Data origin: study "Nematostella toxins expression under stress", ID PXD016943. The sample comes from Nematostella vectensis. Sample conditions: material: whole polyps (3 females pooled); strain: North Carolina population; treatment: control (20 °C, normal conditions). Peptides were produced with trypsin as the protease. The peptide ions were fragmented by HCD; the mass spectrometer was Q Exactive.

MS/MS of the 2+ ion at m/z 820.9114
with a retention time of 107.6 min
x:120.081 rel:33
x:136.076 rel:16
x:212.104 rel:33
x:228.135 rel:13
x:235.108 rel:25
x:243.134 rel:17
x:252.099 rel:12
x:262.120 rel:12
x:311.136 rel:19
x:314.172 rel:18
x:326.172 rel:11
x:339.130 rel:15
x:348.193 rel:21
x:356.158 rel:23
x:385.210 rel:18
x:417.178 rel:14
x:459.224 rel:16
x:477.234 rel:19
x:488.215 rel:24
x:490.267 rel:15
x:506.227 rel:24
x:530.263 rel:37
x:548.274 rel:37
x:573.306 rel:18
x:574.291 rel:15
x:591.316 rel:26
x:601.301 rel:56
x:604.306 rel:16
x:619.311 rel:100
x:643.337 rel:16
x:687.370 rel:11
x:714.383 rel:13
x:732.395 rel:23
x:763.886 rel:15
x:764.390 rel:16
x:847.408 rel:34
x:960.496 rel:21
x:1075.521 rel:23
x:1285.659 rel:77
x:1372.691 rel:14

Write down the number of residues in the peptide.
15 residues.

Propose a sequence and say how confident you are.
1. NPGSPLDLGWVENSR (confidence 99%)

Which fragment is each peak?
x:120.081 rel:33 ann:unassigned
x:136.076 rel:16 ann:unassigned
x:212.104 rel:33 ann:b2
x:228.135 rel:13 ann:unassigned
x:235.108 rel:25 ann:unassigned
x:243.134 rel:17 ann:unassigned
x:252.099 rel:12 ann:b3-NH3
x:262.120 rel:12 ann:unassigned
x:311.136 rel:19 ann:unassigned
x:314.172 rel:18 ann:unassigned
x:326.172 rel:11 ann:int. PLD
x:339.130 rel:15 ann:b4-NH3
x:348.193 rel:21 ann:unassigned
x:356.158 rel:23 ann:b4
x:385.210 rel:18 ann:unassigned
x:417.178 rel:14 ann:unassigned
x:459.224 rel:16 ann:unassigned
x:477.234 rel:19 ann:unassigned
x:488.215 rel:24 ann:y4-NH3
x:490.267 rel:15 ann:unassigned
x:506.227 rel:24 ann:unassigned
x:530.263 rel:37 ann:unassigned
x:548.274 rel:37 ann:unassigned
x:573.306 rel:18 ann:unassigned
x:574.291 rel:15 ann:unassigned
x:591.316 rel:26 ann:unassigned
x:601.301 rel:56 ann:unassigned
x:604.306 rel:16 ann:y5
x:619.311 rel:100 ann:unassigned
x:643.337 rel:16 ann:y11++
x:687.370 rel:11 ann:unassigned
x:714.383 rel:13 ann:unassigned
x:732.395 rel:23 ann:unassigned
x:763.886 rel:15 ann:y14++
x:764.390 rel:16 ann:y14++ isotope
x:847.408 rel:34 ann:y7
x:960.496 rel:21 ann:y8
x:1075.521 rel:23 ann:y9
x:1285.659 rel:77 ann:y11
x:1372.691 rel:14 ann:y12

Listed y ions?
y5, y7, y8, y9, y11, y12 and y14.